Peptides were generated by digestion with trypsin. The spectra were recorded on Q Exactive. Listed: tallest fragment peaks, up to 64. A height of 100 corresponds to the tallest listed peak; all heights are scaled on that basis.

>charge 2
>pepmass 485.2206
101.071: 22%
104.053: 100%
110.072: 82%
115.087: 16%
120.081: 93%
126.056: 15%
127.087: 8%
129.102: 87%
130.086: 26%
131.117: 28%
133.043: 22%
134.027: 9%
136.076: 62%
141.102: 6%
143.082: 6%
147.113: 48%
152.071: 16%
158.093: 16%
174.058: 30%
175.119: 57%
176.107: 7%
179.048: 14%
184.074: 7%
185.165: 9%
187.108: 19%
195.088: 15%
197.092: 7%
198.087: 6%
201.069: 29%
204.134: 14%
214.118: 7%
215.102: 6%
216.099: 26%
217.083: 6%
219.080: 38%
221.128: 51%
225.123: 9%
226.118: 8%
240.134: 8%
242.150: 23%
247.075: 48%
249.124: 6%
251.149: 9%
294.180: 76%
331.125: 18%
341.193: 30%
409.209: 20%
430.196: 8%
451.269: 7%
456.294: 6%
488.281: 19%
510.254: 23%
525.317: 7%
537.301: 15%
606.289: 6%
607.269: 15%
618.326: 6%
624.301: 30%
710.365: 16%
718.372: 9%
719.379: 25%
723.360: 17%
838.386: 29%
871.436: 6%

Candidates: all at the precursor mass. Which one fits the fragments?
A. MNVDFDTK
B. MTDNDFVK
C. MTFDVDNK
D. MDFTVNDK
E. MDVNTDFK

The peptide is MDVNTDFK (E). b and y ions that find a matching peak: 3 for A, 2 for B, 2 for C, 4 for D and 8 for E.

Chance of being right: 99%
Fragment ions: 104.053 [immonium M], 120.081 [immonium F], 129.102 [y1-H2O], 130.086 [y1-NH3], 147.113 [y1], 219.080 [a2], 247.075 [b2], 294.180 [y2], 331.125 [NTD internal], 409.209 [y3], 430.196 [DVNT internal], 510.254 [y4], 606.289 [y5-H2O], 607.269 [y5-NH3], 624.301 [y5], 723.360 [y6], 838.386 [y7]